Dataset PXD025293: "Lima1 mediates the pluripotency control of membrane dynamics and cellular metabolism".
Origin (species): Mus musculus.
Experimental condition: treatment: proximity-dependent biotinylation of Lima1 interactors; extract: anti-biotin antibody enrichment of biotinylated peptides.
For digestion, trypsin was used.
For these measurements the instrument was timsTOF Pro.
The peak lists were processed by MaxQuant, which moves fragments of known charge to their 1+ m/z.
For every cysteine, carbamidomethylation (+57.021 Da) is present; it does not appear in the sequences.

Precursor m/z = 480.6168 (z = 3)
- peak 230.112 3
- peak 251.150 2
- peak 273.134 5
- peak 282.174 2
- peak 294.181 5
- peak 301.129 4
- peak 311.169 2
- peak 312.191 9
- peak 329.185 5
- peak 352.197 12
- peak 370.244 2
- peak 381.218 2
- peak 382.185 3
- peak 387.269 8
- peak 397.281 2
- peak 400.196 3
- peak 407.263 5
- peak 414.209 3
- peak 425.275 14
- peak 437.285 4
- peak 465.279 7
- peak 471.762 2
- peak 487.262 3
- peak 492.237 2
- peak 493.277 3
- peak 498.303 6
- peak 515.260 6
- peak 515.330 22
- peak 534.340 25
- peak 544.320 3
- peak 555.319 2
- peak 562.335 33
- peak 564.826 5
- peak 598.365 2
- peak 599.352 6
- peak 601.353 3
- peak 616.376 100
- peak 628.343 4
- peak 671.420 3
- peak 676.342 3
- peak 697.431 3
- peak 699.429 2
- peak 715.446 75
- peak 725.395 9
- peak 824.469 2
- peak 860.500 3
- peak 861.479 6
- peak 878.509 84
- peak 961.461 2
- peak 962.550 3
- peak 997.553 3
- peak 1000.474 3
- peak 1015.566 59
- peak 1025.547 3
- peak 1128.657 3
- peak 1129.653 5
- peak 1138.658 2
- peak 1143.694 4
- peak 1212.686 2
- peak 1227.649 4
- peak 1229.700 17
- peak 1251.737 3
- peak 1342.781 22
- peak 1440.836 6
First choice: PITLHYVTQVIR
How sure: 99%
Alternatives: none
PTMs: none | Molecular formula: C67H110N18O17 | Calculated monoisotopic mass: 1438.8296 Da | Precursor error: -0.7 ppm | Matched intensity: 87% | Backbone bonds with an ion: 9 of 11 | From protein: Multifunctional protein CAD (Cad, B2RQC6) | Organism: Mus musculus | Cleavage: one end was not made by the enzyme | Residues the ladder does not order: V10-R12
Identified fragments:
230.112 → int. TQ
251.150 → int. LH
273.134 → int. HY-CO
294.181 → b_3-H2O
301.129 → int. HY
312.191 → b_3
352.197 → int. TLH
370.244 → y_3-NH3
387.269 → y_3
397.281 → a_4
400.196 → int. HYV
407.263 → b_4-H2O
425.275 → b_4
465.279 → int. ITLH
498.303 → y_4-NH3
515.260 → int. TLHY
515.330 → y_4
534.340 → a_5
544.320 → b_5-H2O
562.335 → b_5
564.826 → y_9 2+
598.365 → y_5-H2O
599.352 → y_5-NH3
616.376 → y_5
697.431 → y_6-H2O
715.446 → y_6
725.395 → b_6
824.469 → b_7
860.500 → y_7-H2O
861.479 → y_7-NH3
878.509 → y_7
997.553 → y_8-H2O
1015.566 → y_8
1128.657 → y_9
1229.700 → y_10
1342.781 → y_11